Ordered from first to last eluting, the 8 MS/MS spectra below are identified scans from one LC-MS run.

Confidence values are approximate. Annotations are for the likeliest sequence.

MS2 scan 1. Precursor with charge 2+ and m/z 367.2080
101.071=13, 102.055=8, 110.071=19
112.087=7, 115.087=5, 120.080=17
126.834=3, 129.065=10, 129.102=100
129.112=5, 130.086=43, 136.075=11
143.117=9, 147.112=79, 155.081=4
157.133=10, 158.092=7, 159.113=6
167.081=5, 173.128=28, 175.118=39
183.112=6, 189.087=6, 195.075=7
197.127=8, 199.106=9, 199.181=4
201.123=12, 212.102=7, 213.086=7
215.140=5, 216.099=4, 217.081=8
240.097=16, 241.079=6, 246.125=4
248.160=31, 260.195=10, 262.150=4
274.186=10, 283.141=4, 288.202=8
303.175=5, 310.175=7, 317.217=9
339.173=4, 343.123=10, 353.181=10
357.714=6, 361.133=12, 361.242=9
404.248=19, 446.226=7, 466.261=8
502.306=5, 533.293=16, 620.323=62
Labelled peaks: 147.11 (y1+ +K) | 260.20 (y2+ +I) | 317.22 (y3+ +G) | 404.25 (y4+ +S) | 533.29 (y5+ +E) | 620.32 (y6+ +S) | 201.12 (b2+ +IS) | 129.10 (y1-H2O+) | 130.09 (y1-NH3+) | 183.11 (b2-H2O+) | 173.13 (a2+) | 361.13 (int SESG) | 102.06 (E immonium)
Best candidate: ISESGIK (prob. 99%)

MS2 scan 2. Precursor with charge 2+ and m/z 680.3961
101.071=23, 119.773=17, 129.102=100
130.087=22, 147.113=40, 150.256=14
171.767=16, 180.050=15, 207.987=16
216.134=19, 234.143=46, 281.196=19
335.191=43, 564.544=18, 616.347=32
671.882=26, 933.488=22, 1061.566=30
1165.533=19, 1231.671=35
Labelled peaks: 147.11 (y1+ +K) | 234.14 (y2+ +S) | 335.19 (y3+ +T) | 933.49 (y8+) | 1061.57 (y9+ +K) | 1231.67 (y11+ +GI) | 616.35 (y11++) | 129.10 (y1-H2O+) | 130.09 (y1-NH3+) | 216.13 (y2-H2O+) | 281.20 (b3-H2O+) | 671.88 (precursor-NH3++) | 101.07 (Q immonium)
Best candidate: KGIKEEVQLTSK (prob. 99%)

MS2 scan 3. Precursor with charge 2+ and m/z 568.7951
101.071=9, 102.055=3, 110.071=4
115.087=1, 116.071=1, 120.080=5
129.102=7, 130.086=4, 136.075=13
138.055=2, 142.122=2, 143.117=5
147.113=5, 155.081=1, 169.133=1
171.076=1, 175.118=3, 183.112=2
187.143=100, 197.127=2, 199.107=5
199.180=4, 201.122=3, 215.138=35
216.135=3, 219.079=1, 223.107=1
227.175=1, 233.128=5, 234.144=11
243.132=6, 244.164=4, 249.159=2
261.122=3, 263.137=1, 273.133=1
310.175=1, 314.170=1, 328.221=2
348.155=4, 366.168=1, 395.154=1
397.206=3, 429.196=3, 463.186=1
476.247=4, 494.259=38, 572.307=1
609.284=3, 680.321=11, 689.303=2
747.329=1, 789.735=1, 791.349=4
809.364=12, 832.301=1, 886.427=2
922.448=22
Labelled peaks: 147.11 (y1+ +K) | 234.14 (y2+ +S) | 397.21 (y3+ +Y) | 494.26 (y4+ +P) | 609.28 (y5+ +D) | 680.32 (y6+ +A) | 809.36 (y7+ +E) | 922.45 (y8+ +L) | 215.14 (b2+ +TL) | 328.22 (b3+ +L) | 129.10 (y1-H2O+) | 130.09 (y1-NH3+) | 216.14 (y2-H2O+) | 476.25 (y4-H2O+) | 791.35 (y7-H2O+) | 197.13 (b2-H2O+) | 187.14 (a2+) | 199.18 (int LL-CO) | 227.18 (int LL) | 233.13 (int PY-CO) | 243.13 (int LE) | 261.12 (int PY) | 314.17 (int LEA) | 348.16 (int PYS) | 429.20 (int LEAD) | 102.06 (E immonium) | 136.08 (Y immonium)
Best candidate: TLLEADPYSK (prob. 99%)

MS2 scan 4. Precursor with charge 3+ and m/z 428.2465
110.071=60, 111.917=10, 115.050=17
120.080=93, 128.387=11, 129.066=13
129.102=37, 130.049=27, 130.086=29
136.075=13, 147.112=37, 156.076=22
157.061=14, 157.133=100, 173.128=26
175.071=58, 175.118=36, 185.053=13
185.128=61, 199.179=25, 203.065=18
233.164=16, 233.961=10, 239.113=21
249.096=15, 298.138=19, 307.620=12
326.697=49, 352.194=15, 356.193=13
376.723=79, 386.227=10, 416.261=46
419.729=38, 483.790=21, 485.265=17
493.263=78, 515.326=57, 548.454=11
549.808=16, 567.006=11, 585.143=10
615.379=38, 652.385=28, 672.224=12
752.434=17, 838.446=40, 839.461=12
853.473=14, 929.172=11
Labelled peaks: 175.12 (y1+ +R) | 416.26 (y4+ +GAL) | 515.33 (y5+ +V) | 652.39 (y6+ +H) | 326.70 (y6++) | 838.45 (y8+ +GE) | 419.73 (y8++) | 493.26 (y9++ +F) | 549.81 (y10++ +L) | 185.13 (b2+ +LA) | 157.13 (a2+) | 129.07 (int GA) | 110.07 (H immonium) | 120.08 (F immonium)
Best candidate: LALFGEHVGALR (prob. 99%)

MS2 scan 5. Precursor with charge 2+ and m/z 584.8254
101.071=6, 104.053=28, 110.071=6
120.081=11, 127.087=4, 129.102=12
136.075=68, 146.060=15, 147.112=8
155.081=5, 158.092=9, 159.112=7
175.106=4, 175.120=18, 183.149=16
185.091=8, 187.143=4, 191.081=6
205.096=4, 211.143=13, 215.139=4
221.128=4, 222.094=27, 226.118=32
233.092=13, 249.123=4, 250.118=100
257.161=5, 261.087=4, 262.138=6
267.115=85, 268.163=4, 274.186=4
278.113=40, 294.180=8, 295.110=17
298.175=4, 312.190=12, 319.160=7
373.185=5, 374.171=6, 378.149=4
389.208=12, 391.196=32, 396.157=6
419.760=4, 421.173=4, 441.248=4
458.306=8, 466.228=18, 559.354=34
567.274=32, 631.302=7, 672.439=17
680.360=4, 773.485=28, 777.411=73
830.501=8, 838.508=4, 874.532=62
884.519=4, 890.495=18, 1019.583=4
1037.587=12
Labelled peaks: 175.12 (y1+ +R) | 274.19 (y2+ +V) | 458.31 (y4+ +AL) | 559.35 (y5+ +T) | 672.44 (y6+ +L) | 773.49 (y7+ +T) | 874.53 (y8+ +T) | 1037.59 (y9+ +Y) | 295.11 (b2+ +MY) | 396.16 (b3+ +T) | 158.09 (y1-NH3+) | 257.16 (y2-NH3+) | 1019.58 (y9-H2O+) | 378.15 (b3-H2O+) | 267.12 (a2+) | 104.05 (M immonium) | 136.08 (Y immonium)
Best candidate: MYTTLTALVR (prob. 99%)

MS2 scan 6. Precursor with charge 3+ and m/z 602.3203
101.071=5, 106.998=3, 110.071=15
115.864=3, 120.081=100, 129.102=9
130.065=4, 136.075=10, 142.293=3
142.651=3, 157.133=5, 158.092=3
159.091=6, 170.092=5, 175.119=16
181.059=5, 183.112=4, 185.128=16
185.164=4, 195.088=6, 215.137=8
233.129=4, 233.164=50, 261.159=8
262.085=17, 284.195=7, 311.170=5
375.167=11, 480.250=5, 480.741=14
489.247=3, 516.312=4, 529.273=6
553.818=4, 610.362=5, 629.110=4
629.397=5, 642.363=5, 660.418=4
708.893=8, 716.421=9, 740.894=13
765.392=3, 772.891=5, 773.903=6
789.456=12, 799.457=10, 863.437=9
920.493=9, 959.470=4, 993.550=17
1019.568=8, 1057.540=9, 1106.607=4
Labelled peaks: 175.12 (y1+ +R) | 516.31 (y4+ +EVL) | 629.40 (y5+ +I) | 716.42 (y6+ +S) | 1057.54 (y9+ +GHM(ox)) | 529.27 (y9++) | 642.36 (y11++ +LL) | 772.89 (y13++ +NM(ox)) | 261.16 (b2+ +FI) | 158.09 (y1-NH3+) | 993.55 (y9-CH4SO+) | 610.36 (y11-CH4SO++) | 740.89 (y13-CH4SO++) | 233.16 (a2+) | 195.09 (int GH) | 262.09 (int NM(ox)) | 284.20 (int LLG) | 375.17 (int INM(ox)) | 110.07 (H immonium) | 120.08 (F immonium)
Best candidate: FINM(ox)LLGHM(ox)SIEVLR (prob. 99%)

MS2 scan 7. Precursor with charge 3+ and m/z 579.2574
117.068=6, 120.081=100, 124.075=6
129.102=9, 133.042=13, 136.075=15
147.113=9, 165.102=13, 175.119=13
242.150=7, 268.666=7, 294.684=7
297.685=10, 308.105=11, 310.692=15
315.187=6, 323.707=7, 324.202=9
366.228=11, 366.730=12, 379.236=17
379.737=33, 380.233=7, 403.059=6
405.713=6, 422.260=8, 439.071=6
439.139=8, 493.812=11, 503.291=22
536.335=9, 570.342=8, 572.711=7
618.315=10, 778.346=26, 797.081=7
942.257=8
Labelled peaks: 175.12 (y1+ +R) | 503.29 (y4+ +SQL) | 618.32 (y5+ +D) | 778.35 (y6+ +C(cam)) | 308.11 (b2+ +FC(cam)) | 439.14 (b3+ +M) | 120.08 (F immonium) | 133.04 (C(cam) immonium)
Best candidate: FC(cam)MISATFC(cam)DSQLR (prob. 90%)

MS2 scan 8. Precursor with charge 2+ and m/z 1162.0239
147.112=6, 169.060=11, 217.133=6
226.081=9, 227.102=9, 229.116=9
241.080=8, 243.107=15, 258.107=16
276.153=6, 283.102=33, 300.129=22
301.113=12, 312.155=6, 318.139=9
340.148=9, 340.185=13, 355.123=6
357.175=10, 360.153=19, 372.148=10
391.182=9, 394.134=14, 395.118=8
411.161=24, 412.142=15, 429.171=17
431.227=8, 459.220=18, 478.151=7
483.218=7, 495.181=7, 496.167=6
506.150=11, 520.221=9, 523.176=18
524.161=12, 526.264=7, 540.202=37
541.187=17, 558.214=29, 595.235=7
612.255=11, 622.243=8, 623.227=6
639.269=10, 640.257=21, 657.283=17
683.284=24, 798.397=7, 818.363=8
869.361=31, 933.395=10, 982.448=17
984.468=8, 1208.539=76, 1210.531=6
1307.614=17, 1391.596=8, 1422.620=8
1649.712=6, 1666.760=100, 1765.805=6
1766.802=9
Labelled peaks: 147.11 (y1+ +K) | 276.15 (y2+ +E) | 391.18 (y3+ +D) | 520.22 (y4+ +E) | 683.28 (y5+ +Y) | 869.36 (y6+ +W) | 982.45 (y7+ +L) | 1208.54 (y9+ +PE) | 1307.61 (y10+ +V) | 1422.62 (y11+ +D) | 1666.76 (y13+ +PF) | 1765.81 (y14+ +V) | 301.11 (b3+ +EGN) | 429.17 (b4+ +Q) | 558.21 (b5+ +E) | 657.28 (b6+ +V) | 1649.71 (y13-NH3+) | 169.06 (b2-H2O+) | 283.10 (b3-H2O+) | 411.16 (b4-H2O+) | 412.14 (b4-NH3+) | 540.20 (b5-H2O+) | 541.19 (b5-NH3+) | 639.27 (b6-H2O+) | 640.26 (b6-NH3+) | 227.10 (int PE) | 229.12 (int EV) | 243.11 (int NQ) | 258.11 (int QE) | 300.13 (int GNQ) | 312.16 (int DVP) | 340.19 (int PEL) | 357.18 (int QEV) | 360.15 (int PFD) | 372.15 (int NQE) | 459.22 (int VPFD) | 526.26 (int PELW) | 818.36 (int PELWYE) | 1766.80 (y14+ isotope)
Best candidate: EGNQEVPFDVPELWYEDEK (prob. 99%)

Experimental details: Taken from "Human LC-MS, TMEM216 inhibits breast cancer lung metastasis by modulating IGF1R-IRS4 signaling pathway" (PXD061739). The sample originates from Homo sapiens. Recorded for this sample: strain: 293FT; material: cells; genotype: Flag-TMEM216 expression; treatment: Flag pull-down, bait TMEM216; extract: anti-Flag affinity eluate, SDS-PAGE gel band. Protein digestion was performed with trypsin. How were the spectra acquired? On Q Exactive, using HCD.